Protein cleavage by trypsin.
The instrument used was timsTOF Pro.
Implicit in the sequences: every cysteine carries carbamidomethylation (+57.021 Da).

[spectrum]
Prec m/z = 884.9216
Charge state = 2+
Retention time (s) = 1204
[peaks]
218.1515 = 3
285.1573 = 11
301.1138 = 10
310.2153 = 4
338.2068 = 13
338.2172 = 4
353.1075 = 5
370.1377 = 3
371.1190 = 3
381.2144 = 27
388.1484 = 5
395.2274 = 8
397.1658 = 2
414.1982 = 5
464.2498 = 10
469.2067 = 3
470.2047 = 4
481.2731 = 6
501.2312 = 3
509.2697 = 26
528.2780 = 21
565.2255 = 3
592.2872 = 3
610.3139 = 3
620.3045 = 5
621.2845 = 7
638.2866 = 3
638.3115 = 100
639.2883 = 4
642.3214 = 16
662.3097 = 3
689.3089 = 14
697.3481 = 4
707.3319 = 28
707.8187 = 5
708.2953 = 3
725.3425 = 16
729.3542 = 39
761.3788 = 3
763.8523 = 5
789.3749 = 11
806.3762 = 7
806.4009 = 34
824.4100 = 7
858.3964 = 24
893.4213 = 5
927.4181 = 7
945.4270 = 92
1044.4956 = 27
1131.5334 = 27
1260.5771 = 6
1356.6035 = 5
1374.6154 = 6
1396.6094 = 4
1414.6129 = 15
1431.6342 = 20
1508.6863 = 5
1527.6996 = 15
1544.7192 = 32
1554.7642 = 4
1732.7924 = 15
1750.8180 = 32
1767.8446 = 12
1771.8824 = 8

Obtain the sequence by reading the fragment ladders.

At charge 2+, a precursor m/z of 884.9216 gives a neutral mass of 1767.829 Da.

y series, C-terminal residue first, counted from water plus a proton (19.018):
y2 218.1515: +199.1337 = a mass that would fit A + K
y3 381.2144: +163.0629 = Y
y4 528.2780: +147.0636 = F
y5 642.3214: +114.0434 = N
y6 729.3542: +87.0328 = S
y7 858.3964: +129.0422 = E
y8 945.4270: +87.0306 = S
y9 1044.4956: +99.0686 = V
y10 1131.5334: +87.0378 = S
y11 1260.5771: +129.0437 = E
y12 1374.6154: +114.0383 = N
y13 1431.6342: +57.0188 = G
y14 1544.7192: +113.0850 = L/I
The whole peptide (MH+) lies 224.12 above the last y ion, matching residues not identified by this step

b ladder (N-terminus first), start = proton (1.007):
b? 338.2068: +337.1995 = residues not identified by this step
b? 395.2274: +57.0206 = G
b? 509.2697: +114.0423 = N
b? 638.3115: +129.0418 = E
b? 725.3425: +87.0310 = S
b? 824.4100: +99.0675 = V

That gives [224.12]LGNESVSESNFY[199.1337]; these steps do not settle the rest. Leu and Ile weigh the same, so both are written L.

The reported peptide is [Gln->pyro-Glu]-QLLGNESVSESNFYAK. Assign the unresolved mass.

Gap 224.12 -> [Gln->pyro-Glu]-QL (224.116)
Gap 199.1337 -> AK (199.132)
The peptide's calculated mass is 1767.832 Da.

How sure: 99%
Peak assignments: y2 218.1515 | internal-LGN 285.1573 | internal-GNE 301.1138 | a3 310.2153 | b3 338.2068 | y3 381.2144 | b4 395.2274 | internal-LGNE 414.1982 | a5 481.2731 | b5 509.2697 | y4 528.2780 | a6 610.3139 | b6-18 620.3045 | b6-17 621.2845 | b6 638.3115 | y5 642.3214 | a7 697.3481 | b7-18 707.3319 | b7 725.3425 | y6 729.3542 | y14-18^2 763.8523 | b8-18 806.4009 | b8 824.4100 | y7 858.3964 | y8-18 927.4181 | y8 945.4270 | y9 1044.4956 | y10 1131.5334 | y11 1260.5771 | y12-18 1356.6035 | y12 1374.6154 | y13-17 1414.6129 | y13 1431.6342 | y14-17 1527.6996 | y14 1544.7192